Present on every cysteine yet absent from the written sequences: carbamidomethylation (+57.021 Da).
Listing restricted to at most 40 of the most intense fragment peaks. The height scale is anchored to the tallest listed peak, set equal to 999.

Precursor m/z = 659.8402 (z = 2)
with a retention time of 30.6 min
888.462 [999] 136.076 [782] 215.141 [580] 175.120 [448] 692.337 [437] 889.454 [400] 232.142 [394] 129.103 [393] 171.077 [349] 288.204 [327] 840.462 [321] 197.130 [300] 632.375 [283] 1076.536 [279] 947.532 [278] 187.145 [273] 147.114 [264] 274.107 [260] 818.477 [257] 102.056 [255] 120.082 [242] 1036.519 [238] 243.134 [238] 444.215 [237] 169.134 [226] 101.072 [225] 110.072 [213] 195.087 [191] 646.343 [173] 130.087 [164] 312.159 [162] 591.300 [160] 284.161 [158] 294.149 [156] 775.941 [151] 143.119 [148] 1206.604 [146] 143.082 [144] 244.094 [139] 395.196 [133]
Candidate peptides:
#1 ELSTPVTFPDGR (99%)
Mods: none
Formula: C58H91N15O20
Precursor error: +7.1 ppm
Matched intensity: 38%
Bonds covered: 7 of 11
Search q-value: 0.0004
Measured neutral mass: 1317.666 Da
Residues the ladder does not order: E1-L2, S3-T4, P5-V6, P9-D10
Marked peaks: y8 at 888.462, a2 at 215.141, y1 at 175.120, y6 at 692.337, y2 at 232.142, y10 at 1076.536, a1 at 102.056, imm F at 120.082, b2 at 243.134, y4 at 444.215, b3-H2O at 312.159, y5 at 591.300

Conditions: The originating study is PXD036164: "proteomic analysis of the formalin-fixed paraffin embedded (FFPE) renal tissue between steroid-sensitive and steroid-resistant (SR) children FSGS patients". The biological material was derived from Homo sapiens. FFPE sections deparaffinized (xylene, ethanol series), lysed/reduced/alkylated at 99°C, trypsin digested, C18 desalted; EASY-nLC 1200 C18 75 min gradient on Q Exactive HF-X, DDA, HCD. The sample: material: kidney biopsy, formalin-fixed paraffin-embedded; clinical group: focal segmental glomerulosclerosis (children). Proteolytic enzyme: trypsin. Tandem mass spectra were obtained by HCD.